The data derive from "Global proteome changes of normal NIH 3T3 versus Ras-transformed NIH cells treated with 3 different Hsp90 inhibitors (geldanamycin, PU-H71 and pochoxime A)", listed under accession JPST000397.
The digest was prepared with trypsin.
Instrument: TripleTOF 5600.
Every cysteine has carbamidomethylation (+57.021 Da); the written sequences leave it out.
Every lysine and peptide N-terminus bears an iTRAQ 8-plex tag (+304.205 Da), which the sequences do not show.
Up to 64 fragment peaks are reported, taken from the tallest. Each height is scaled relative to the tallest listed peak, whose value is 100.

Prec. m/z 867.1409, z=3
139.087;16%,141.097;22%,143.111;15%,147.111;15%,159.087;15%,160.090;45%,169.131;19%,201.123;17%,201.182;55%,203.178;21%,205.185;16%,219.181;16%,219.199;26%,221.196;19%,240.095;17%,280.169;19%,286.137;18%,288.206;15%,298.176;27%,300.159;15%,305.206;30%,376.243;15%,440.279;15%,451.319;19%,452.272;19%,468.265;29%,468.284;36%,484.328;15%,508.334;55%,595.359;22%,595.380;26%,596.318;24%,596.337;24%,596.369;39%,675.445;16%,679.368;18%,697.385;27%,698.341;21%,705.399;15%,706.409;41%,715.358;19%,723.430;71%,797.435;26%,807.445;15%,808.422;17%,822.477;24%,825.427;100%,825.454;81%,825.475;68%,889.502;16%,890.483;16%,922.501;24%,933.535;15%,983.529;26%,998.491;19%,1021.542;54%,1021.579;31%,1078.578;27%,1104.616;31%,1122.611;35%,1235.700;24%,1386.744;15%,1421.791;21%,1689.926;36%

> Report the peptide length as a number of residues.
18 amino acid residues.

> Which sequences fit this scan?
YQTQPVTLGEVEQVQSGK (secure)

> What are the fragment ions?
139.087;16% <none>,141.097;22% <none>,143.111;15% <none>,147.111;15% <none>,159.087;15% <none>,160.090;45% <none>,169.131;19% <none>,201.123;17% <none>,201.182;55% <none>,203.178;21% <none>,205.185;16% <none>,219.181;16% <none>,219.199;26% <none>,221.196;19% <none>,240.095;17% <none>,280.169;19% <internal PVT-H2O>,286.137;18% <none>,288.206;15% <none>,298.176;27% <internal PVT>,300.159;15% <internal LGE>,305.206;30% <none>,376.243;15% <none>,440.279;15% <a1>,451.319;19% <y1>,452.272;19% <none>,468.265;29% <none>,468.284;36% <b1>,484.328;15% <none>,508.334;55% <y2>,595.359;22% <none>,595.380;26% <y3>,596.318;24% <none>,596.337;24% <b2>,596.369;39% <none>,675.445;16% <none>,679.368;18% <b3-H2O>,697.385;27% <b3>,698.341;21% <none>,705.399;15% <none>,706.409;41% <y4-NH3>,715.358;19% <none>,723.430;71% <y4>,797.435;26% <none>,807.445;15% <b4-H2O>,808.422;17% <b4-NH3>,822.477;24% <none>,825.427;100% <none>,825.454;81% <b4>,825.475;68% <none>,889.502;16% <none>,890.483;16% <none>,922.501;24% <b5>,933.535;15% <y6-NH3>,983.529;26% <none>,998.491;19% <none>,1021.542;54% <none>,1021.579;31% <b6>,1078.578;27% <none>,1104.616;31% <b7-H2O>,1122.611;35% <b7>,1235.700;24% <b8>,1386.744;15% <none>,1421.791;21% <none>,1689.926;36% <none>

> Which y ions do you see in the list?
y1, y2, y3 and y4.

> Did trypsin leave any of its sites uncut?
No, none.

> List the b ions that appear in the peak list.
b1, b2, b3, b4, b5, b6, b7 and b8.

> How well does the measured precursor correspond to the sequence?
The calculated value is m/z 867.1444, and the resulting error is -4.1 ppm.